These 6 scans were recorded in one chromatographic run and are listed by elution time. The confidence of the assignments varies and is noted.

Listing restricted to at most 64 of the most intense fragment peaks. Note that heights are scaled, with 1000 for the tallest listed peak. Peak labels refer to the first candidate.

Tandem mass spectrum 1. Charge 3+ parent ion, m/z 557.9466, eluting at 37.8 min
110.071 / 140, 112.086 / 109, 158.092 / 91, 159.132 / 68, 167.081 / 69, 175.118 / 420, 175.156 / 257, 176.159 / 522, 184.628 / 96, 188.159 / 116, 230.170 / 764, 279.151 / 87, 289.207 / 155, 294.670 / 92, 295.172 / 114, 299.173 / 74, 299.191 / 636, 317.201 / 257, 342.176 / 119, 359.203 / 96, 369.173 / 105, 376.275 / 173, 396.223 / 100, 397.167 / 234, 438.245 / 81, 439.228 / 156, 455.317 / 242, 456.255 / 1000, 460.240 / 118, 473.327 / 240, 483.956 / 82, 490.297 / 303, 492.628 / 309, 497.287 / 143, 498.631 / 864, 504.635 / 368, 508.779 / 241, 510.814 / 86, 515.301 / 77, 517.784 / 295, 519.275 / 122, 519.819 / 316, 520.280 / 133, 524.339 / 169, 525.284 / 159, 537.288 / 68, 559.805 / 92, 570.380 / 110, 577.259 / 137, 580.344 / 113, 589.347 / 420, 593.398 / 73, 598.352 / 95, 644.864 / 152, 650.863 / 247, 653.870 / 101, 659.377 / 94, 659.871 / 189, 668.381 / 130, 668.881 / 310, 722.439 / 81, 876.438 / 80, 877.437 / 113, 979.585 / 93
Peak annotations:
175.118: y1 +R
359.203: y3 +PS
456.255: y4 +P
397.167: b1 +(+229.16)-S(+79.97)
158.092: y1-NH3
342.176: y3-NH3
438.245: y4-H2O
439.228: y4-NH3
979.585: y7-H3PO4
490.297: y7-H3PO4(2+)
589.347: y9-H3PO4(2+)
497.287: b3-H3PO4
577.259: b3-H2O
559.805: b6-H3PO4(2+)
369.173: a1
112.086: immonium R-NH3
230.170: intact tag
Proposed peptide: (+229.16)-S(+79.97)PTPK(+229.16)S(+79.97)PPSR [very high]
Mods: a TMT 6/10/11-plex tag on the N-terminus, phosphorylation on S1, a TMT 6/10/11-plex tag on K5 and phosphorylation on S6; Chemical formula: C61[13C]8H118N16[15N]2O25P2; Backbone bonds with an ion: 4 of 9; Protein match: Alpha-parvin (PARVA, Q9NVD7); Location: 14-23; Species: Homo sapiens

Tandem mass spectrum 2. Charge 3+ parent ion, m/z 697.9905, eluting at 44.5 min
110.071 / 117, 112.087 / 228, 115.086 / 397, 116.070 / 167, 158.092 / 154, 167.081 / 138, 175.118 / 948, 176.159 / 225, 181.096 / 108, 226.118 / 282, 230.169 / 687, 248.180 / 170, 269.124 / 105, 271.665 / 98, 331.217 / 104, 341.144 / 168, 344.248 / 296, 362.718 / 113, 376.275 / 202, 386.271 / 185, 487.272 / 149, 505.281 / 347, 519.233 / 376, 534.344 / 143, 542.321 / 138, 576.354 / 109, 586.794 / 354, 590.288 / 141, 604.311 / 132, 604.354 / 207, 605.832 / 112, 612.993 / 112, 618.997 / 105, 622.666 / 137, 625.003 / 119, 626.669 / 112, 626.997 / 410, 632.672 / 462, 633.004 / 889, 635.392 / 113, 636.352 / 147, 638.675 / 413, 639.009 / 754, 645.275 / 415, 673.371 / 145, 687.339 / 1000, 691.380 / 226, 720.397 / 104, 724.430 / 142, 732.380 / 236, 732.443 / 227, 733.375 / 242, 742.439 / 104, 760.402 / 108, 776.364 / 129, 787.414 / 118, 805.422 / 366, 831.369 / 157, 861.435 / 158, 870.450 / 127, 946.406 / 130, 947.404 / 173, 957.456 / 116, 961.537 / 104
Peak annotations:
175.118: y1 +R
590.288: y6
687.339: y7 +P
586.794: y11(2+)
386.271: b1 +(+229.16)-R
158.092: y1-NH3
957.456: y9-NH3
542.321: b3-H3PO4
271.665: b3-H3PO4(2+)
112.087: immonium R-NH3
230.169: intact tag
Proposed peptide: (+229.16)-RSS(+79.97)LS(+79.97)PTMRPGTGAER [very low]; else (+229.16)-RS(+79.97)SLS(+79.97)PTMRPGTGAER [very low]; else (+229.16)-RSS(+79.97)LSPT(+79.97)MRPGTGAER [very low]; else (+229.16)-RS(+79.97)SLSPT(+79.97)MRPGTGAER [very low]
Same sequence; the site is what is uncertain.

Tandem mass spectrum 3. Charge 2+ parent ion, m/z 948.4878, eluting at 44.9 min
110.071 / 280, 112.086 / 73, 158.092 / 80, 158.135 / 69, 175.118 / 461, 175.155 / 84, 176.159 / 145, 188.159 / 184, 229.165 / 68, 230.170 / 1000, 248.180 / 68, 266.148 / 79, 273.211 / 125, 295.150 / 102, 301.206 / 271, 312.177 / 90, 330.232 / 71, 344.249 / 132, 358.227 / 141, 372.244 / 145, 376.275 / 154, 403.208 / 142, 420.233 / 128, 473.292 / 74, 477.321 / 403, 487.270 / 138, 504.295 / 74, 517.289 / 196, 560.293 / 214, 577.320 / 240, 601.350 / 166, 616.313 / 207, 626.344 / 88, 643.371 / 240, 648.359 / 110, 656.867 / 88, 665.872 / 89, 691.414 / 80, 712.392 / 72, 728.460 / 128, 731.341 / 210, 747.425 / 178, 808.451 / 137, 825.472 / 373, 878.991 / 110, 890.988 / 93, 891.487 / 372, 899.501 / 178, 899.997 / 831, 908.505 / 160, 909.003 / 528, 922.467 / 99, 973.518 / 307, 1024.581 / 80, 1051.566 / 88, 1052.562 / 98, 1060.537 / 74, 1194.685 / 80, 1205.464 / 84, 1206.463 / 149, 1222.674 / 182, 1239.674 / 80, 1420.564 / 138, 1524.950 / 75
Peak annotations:
175.118: y1 +R
312.177: y2 +H
577.320: y5 +PPA
648.359: y6 +A
747.425: y7 +V
973.518: y9 +PE
358.227: b1 +(+229.16)-Q
487.270: b2 +E
643.371: b3 +R
158.092: y1-NH3
295.150: y2-NH3
560.293: y5-NH3
626.344: b3-NH3
825.472: b5-H3PO4
1051.566: b7-H3PO4
330.232: a1
899.501: parent-H3PO4(2+)
266.148: internal-APP
403.208: internal-PPAH
110.071: immonium H
112.086: immonium R-NH3
230.170: intact tag
1052.562: b7-H3PO4 iso1
Proposed peptide: (+229.16)-QERLS(+79.97)PEVAPPAHR [very high]
Mods: a TMT 6/10/11-plex tag on the N-terminus and phosphorylation on S5; Chemical formula: C76[13C]4H132N24[15N]O26P; Backbone bonds with an ion: 9 of 13; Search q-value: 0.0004; Protein match: Smad nuclear-interacting protein 1 (SNIP1, Q8TAD8); Location: 31-44; Species: Homo sapiens

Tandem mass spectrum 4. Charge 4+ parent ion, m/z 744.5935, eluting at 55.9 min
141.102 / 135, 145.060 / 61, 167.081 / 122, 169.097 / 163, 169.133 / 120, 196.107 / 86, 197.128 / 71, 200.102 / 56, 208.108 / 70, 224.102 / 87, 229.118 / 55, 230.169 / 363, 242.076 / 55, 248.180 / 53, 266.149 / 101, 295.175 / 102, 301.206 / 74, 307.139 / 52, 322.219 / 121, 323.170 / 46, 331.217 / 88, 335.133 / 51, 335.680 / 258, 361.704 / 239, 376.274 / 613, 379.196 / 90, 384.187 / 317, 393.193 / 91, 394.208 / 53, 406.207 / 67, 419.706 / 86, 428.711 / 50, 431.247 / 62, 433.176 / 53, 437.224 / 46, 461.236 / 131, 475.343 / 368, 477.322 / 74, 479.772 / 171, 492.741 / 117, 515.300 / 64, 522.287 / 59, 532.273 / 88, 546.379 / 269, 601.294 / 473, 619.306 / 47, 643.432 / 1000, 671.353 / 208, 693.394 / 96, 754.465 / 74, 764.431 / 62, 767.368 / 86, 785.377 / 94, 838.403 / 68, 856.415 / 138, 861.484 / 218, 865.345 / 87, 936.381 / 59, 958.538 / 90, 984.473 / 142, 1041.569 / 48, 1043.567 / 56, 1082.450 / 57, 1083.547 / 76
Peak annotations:
376.274: y1 +K(+229.16)
475.343: y2 +V
546.379: y3 +A
643.432: y4 +P
322.219: y4(2+)
301.206: b1 +(+229.16)-A
461.236: b2 +C(+57.02)
532.273: b3 +A
1082.450: b8
754.465: y5-NH3
601.294: b4-H3PO4
785.377: b6-H3PO4
865.345: b6-H2O
856.415: b7-H3PO4
936.381: b7-H2O
984.473: b8-H3PO4
1083.547: b9-H3PO4
141.102: internal-PA-CO
145.060: internal-GS
169.097: internal-PA
169.133: internal-PV-CO
197.128: internal-PV
200.102: internal-AQ
229.118: internal-VE
384.187: internal-PSAQ
230.169: intact tag
Proposed peptide: (+229.16)-AC(+57.02)AS(+79.97)PSAQVEGS(+79.97)PVAGSDGSQPAVK(+229.16) [moderate]; else (+229.16)-AC(+57.02)AS(+79.97)PSAQVEGSPVAGS(+79.97)DGSQPAVK(+229.16) [very low]
Same sequence; the site is what is uncertain.
Protein match: Leucine-rich repeat and WD repeat-containing protein 1 (LRWD1, Q9UFC0); Location: 248-272; Species: Homo sapiens

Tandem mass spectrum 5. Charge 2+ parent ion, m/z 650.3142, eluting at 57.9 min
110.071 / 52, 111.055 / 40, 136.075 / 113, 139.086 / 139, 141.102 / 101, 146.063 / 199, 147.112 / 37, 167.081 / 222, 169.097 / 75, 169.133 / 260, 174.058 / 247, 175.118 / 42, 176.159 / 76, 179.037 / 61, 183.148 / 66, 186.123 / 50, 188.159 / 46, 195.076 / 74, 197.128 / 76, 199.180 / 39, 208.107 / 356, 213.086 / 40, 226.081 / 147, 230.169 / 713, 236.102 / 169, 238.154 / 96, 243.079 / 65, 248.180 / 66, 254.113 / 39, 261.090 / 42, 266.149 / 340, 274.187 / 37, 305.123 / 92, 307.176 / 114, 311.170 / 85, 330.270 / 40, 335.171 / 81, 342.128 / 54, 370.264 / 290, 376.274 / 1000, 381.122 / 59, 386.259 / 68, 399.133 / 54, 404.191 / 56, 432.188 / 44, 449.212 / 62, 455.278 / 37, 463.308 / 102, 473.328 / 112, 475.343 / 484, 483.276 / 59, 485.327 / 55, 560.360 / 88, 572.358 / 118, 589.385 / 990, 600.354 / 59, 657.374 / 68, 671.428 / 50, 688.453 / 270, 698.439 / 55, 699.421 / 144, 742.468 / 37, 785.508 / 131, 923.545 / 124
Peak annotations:
376.274: y1 +K(+229.16)
475.343: y2 +V
589.385: y3 +N
688.453: y4 +V
785.508: y5 +P
174.058: b1 +(+42.01)-M
261.090: b2 +S
572.358: y3-NH3
671.428: y4-NH3
243.079: b2-H2O
146.063: a1
311.170: internal-PVN
230.169: intact tag
Proposed peptide: (+42.01)-MSSS(+79.97)PVNVK(+229.16) [moderate]; else (+42.01)-MSS(+79.97)SPVNVK(+229.16) [very low]
Same sequence; the site is what is uncertain.
Protein match: Heterogeneous nuclear ribonucleoprotein U (HNRNPU, Q00839); Location: 1-9; Species: Homo sapiens

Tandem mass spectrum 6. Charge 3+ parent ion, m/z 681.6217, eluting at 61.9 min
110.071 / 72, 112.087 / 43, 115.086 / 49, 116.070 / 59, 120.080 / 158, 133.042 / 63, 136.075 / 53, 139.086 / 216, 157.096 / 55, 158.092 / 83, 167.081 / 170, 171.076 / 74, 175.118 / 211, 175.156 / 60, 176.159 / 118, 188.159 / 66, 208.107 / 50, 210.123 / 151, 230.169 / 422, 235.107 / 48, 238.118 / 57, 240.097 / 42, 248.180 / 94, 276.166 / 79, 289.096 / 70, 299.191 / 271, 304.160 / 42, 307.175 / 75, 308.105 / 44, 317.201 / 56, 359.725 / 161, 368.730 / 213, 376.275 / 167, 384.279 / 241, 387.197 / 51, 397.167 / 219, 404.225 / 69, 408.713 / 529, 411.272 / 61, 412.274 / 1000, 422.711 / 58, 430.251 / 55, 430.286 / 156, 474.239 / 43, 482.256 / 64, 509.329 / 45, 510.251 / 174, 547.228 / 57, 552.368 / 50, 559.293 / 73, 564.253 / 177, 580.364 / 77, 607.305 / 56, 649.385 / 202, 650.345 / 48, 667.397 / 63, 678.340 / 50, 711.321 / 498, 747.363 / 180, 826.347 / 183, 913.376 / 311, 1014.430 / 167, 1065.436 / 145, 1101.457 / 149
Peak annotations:
175.118: y1 +R
276.166: y2 +T
404.225: y3 +Q
564.253: y4 +C(+57.02)
711.321: y5 +F
826.347: y6 +D
913.376: y7 +S
1014.430: y8 +T
1101.457: y9 +S
397.167: b1 +(+229.16)-S(+79.97)
510.251: b2 +L
607.305: b3 +P
678.340: b4 +A
158.092: y1-NH3
387.197: y3-NH3
547.228: y4-NH3
412.274: b2-H3PO4
509.329: b3-H3PO4
580.364: b4-H3PO4
747.363: b5-H3PO4
482.256: a2
650.345: a4
289.096: internal-C(+57.02)Q
308.105: internal-FC(+57.02)
112.087: immonium R-NH3
120.080: immonium F
133.042: immonium C(cam)
230.169: intact tag
Proposed peptide: (+229.16)-S(+79.97)LPAS(+79.97)PSTSDFC(+57.02)QTR [very high]
Mods: a TMT 6/10/11-plex tag on the N-terminus, phosphorylation on S1, phosphorylation on S5 and carbamidomethylation on C12; Chemical formula: C76[13C]4H130N21[15N]O34P2S; Backbone bonds with an ion: 13 of 14; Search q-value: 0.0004; Protein match: Afadin- and alpha-actinin-binding protein (SSX2IP, Q9Y2D8); Location: 536-550; Species: Homo sapiens

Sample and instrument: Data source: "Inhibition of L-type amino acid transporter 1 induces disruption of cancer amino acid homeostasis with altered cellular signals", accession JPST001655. The sample under study is from Homo sapiens. The proteins had been digested by trypsin. The instrument used was Q Exactive.